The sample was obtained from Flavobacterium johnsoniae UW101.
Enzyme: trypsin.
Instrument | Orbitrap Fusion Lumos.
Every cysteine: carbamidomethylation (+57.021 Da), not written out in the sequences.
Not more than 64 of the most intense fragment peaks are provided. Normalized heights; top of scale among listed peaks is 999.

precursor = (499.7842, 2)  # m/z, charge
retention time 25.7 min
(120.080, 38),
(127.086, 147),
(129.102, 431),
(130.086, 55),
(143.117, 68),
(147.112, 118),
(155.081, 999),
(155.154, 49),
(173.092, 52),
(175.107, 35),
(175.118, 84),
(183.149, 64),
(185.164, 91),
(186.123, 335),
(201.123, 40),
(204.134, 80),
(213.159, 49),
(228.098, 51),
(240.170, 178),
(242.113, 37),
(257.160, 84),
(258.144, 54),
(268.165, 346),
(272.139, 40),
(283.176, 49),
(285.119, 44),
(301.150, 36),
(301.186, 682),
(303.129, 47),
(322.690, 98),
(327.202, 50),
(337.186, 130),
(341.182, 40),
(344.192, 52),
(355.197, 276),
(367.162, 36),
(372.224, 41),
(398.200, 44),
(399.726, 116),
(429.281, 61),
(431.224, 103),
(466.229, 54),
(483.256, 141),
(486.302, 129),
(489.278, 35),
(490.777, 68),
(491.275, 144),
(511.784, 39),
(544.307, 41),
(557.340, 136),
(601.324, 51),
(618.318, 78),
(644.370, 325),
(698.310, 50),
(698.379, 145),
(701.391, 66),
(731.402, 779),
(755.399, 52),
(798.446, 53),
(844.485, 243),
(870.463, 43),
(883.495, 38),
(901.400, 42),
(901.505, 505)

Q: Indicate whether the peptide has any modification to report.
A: No modification to report.

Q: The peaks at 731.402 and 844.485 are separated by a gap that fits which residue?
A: It works out to 113.083, which fits leucine or isoleucine (L/I) (residue mass 113.084).

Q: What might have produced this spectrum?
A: PGLSSAGKPGK (confident)

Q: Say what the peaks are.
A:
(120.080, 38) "none",
(127.086, 147) "a2",
(129.102, 431) "y1-H2O",
(130.086, 55) "y1-NH3",
(143.117, 68) "none",
(147.112, 118) "y1",
(155.081, 999) "b2",
(155.154, 49) "none",
(173.092, 52) "none",
(175.107, 35) "none",
(175.118, 84) "none",
(183.149, 64) "none",
(185.164, 91) "none",
(186.123, 335) "y2-H2O",
(201.123, 40) "int LS",
(204.134, 80) "y2",
(213.159, 49) "none",
(228.098, 51) "none",
(240.170, 178) "a3",
(242.113, 37) "none",
(257.160, 84) "int AGK",
(258.144, 54) "int GLS",
(268.165, 346) "b3",
(272.139, 40) "none",
(283.176, 49) "y3-H2O",
(285.119, 44) "none",
(301.150, 36) "none",
(301.186, 682) "y3",
(303.129, 47) "int SSAG",
(322.690, 98) "y7²⁺",
(327.202, 50) "a4",
(337.186, 130) "b4-H2O",
(341.182, 40) "b8-NH3²⁺",
(344.192, 52) "int SAGK",
(355.197, 276) "b4",
(367.162, 36) "none",
(372.224, 41) "none",
(398.200, 44) "none",
(399.726, 116) "none",
(429.281, 61) "y4",
(431.224, 103) "none",
(466.229, 54) "none",
(483.256, 141) "none",
(486.302, 129) "y5",
(489.278, 35) "none",
(490.777, 68) "p-H2O²⁺",
(491.275, 144) "p-NH3²⁺",
(511.784, 39) "none",
(544.307, 41) "none",
(557.340, 136) "y6",
(601.324, 51) "none",
(618.318, 78) "none",
(644.370, 325) "y7",
(698.310, 50) "none",
(698.379, 145) "b8",
(701.391, 66) "none",
(731.402, 779) "y8",
(755.399, 52) "none",
(798.446, 53) "none",
(844.485, 243) "y9",
(870.463, 43) "none",
(883.495, 38) "y10-H2O",
(901.400, 42) "none",
(901.505, 505) "y10"

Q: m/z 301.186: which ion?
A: The signal at m/z 301.186 is annotated y3: the last 3 residues (PGK), charge 1+.